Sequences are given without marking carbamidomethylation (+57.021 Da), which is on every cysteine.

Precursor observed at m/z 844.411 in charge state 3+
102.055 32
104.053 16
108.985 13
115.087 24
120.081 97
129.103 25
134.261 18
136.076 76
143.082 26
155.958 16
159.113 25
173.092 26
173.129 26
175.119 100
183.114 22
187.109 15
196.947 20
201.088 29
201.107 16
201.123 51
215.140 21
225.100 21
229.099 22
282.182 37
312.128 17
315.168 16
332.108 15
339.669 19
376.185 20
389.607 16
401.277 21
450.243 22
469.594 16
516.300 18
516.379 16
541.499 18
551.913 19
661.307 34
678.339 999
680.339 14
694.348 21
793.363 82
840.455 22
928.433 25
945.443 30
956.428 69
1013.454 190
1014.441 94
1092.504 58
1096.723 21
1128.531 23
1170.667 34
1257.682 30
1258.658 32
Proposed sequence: LSVSDEAKDFLAEIGYDPMFGAR (confidence 90%)
Modifications: none
Formula: C113H171N27O37S
Theoretical neutral mass: 2530.2050 Da
Explained intensity: 79%
Bond coverage: 9 of 22
Source protein: Chaperone protein ClpB (clpB, A0AAE6ITN5)
Residues the ladder does not order: L1-S2, V3-D9, L11-I14, P18-M19, F20-A22
Fragment assignments: 102.055 = immonium E; 104.053 = immonium M; 120.081 = immonium F; 136.076 = immonium Y; 159.113 = internal-SV-CO; 173.092 = internal-EA-CO; 173.129 = a_2; 175.119 = y_1; 183.114 = b_2-H2O; 187.109 = internal-SV; 201.088 = internal-EA; 201.107 = internal-PM-CO; 201.123 = b_2; 229.099 = internal-PM; 282.182 = b_3-H2O; 315.168 = internal-AKD; 332.108 = internal-SDE; 339.669 = y_6 2+; 376.185 = internal-DFL; 450.243 = y_4; 661.307 = y_6-NH3; 678.339 = y_6; 694.348 = b_13-H2O 2+; 793.363 = y_7; 928.433 = b_9-NH3; 945.443 = b_9; 956.428 = y_8; 1013.454 = y_9; 1092.504 = b_10

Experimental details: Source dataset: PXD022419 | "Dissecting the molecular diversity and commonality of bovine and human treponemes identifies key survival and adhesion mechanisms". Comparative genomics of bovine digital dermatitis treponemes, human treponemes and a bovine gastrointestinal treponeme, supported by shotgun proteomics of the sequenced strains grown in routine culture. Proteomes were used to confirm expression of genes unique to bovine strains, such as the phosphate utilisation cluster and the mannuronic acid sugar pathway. Conditions of this sample: material: cell pellet. Proteolysis was carried out with trypsin. Tandem mass spectra were obtained on Q Exactive.